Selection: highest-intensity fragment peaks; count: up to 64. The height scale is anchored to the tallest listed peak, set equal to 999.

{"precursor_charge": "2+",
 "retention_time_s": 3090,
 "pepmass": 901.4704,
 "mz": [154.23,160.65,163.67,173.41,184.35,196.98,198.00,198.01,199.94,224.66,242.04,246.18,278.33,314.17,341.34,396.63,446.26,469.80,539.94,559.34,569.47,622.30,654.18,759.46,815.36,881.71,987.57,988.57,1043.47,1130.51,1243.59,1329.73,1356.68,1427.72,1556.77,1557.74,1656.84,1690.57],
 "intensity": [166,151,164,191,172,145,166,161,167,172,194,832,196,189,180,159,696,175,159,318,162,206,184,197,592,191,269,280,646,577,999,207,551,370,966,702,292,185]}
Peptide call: DNNRSLDLDSIIAEVK
Probability correct: 90%
Other possibilities: none close
PTMs: none | Formula: C75H128N22O29 | Calculated mass: 1800.9218 Da | Error: +2.5 ppm | Share of listed intensity explained: 62% | Bonds covered: 7 of 15 | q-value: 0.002 | Observed mass: 1800.926 Da
What each peak is: 1243.59 -> b_11, 1556.77 -> b_14, 246.18 -> y_2, 446.26 -> y_4, 1043.47 -> b_9, 815.36 -> b_7, 1130.51 -> b_10, 1356.68 -> b_12, 1427.72 -> b_13, 559.34 -> y_5, 988.57 -> y_9 M+1, 987.57 -> y_9, 622.30 -> b_11²⁺, 759.46 -> y_7, 314.17 -> internal IAE

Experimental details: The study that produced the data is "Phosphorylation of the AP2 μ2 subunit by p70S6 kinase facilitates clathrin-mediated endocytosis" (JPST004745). Sampled organism(s): Rattus rattus. The study asks whether p70S6 kinase phosphorylates the μ2 subunit (Ap2m1) of the endocytic adaptor complex AP2. Sample details: treatment: vehicle (DMSO). Cleaved with trypsin. MS/MS on LTQ Orbitrap Elite, fragmentation by HCD.